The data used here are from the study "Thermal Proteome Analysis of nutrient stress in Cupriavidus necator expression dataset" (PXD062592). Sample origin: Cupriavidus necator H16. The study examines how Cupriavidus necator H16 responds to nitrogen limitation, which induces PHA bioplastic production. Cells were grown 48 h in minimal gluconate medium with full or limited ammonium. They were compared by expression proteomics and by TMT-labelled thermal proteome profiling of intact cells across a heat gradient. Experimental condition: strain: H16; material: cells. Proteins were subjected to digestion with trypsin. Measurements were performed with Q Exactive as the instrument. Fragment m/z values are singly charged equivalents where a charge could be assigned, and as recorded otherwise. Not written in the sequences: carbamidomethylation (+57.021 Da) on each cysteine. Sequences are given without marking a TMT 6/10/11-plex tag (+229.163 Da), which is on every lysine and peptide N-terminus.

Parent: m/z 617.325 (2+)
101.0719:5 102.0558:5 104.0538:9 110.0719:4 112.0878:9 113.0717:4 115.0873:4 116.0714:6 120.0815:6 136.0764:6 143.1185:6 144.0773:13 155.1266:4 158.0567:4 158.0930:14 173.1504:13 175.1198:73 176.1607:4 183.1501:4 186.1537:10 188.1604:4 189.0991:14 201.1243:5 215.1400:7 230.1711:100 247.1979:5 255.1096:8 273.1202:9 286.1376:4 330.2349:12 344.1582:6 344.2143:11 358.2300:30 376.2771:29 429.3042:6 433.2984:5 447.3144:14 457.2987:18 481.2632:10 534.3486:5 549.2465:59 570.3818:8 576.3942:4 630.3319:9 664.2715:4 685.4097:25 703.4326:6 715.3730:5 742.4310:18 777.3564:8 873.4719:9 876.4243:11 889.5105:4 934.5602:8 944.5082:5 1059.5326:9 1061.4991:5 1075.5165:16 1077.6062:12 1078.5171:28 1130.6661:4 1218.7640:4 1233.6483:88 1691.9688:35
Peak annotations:
* 101.07 = imm(Q)
* 104.05 = imm(M)
* 112.09 = imm(R-NH3)
* 158.09 = y1-NH3
* 175.12 = y1
* 230.17 = whole tag
* 273.12 = y2-NH3
* 286.14 = internal IDG
* 330.23 = a1
* 344.16 = y3-NH3
* 358.23 = b1
* 429.30 = a2
* 457.30 = b2
* 549.25 = y5
* 570.38 = b3
* 664.27 = y6
* 685.41 = b4
* 742.43 = b5
* 777.36 = y7
* 873.47 = b6
* 876.42 = y8
* 944.51 = b7
* 1059.53 = b8
* 1233.65 = parent
Potential peptides:
1. QVIDGMADR | 99%
PTMs: only the fixed ones | Molecular formula: C48[13C]4H89N14[15N]O17S | Monoisotopic mass: 1232.6386 Da | Explained intensity: 61% | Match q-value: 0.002 | Organism: Cupriavidus necator | Measured neutral mass: 1232.635 Da